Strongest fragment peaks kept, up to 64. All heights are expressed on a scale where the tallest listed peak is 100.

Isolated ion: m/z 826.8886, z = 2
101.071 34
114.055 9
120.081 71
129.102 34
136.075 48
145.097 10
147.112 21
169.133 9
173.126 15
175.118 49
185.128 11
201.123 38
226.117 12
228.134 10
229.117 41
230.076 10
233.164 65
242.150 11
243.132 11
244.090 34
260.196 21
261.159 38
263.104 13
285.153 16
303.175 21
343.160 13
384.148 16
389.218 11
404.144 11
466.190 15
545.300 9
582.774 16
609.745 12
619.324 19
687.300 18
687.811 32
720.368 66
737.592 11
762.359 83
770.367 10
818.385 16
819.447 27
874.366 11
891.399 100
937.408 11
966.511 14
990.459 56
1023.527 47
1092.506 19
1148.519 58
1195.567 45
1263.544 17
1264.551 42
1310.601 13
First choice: FLQDGTVEGC[Carbamidomethyl]LEQR as its M+1 isotope (0.90)
Elemental formula: C69H110N20O25S
Explained intensity: 56%
Bonds covered: 9 of 13
Protein: C2 domain-containing protein 5 (C2CD5, Q86YS7)
Organism: Homo sapiens
Annotated peaks: 891.40 = y7 | 762.36 = y6 | 120.08 = immonium F | 233.16 = a2 | 1148.52 = y10 | 990.46 = y8 | 175.12 = y1 | 1264.55 = y11 M+1 | 201.12 = TV internal | 261.16 = b2 | 101.07 = immonium Q | 244.09 = QD internal | 687.81 = y12-NH3 2+ | 303.18 = y2 | 687.30 = y12-H2O 2+ | 1263.54 = y11 | 173.13 = TV-CO internal | 243.13 = LE internal | 874.37 = y7-NH3 | 389.22 = b3 | 242.15 = LQ internal | 545.30 = y4
Likely also present: IDNDGDGFVTTEELK [z=2] - 147.11 = y1 | 229.12 = b2 | 260.20 = y2 | 343.16 = b3 | 619.32 = y5 | 720.37 = y6 | 966.51 = y8 | 1023.53 = y9 | 1310.60 = y12

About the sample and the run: This one is from Homo sapiens. Conditions of this sample: material: colorectal tissue, microdissected cells (FFPE); clinical group: normal mucosa. Proteins were proteolysed with trypsin. Fragmentation | HCD.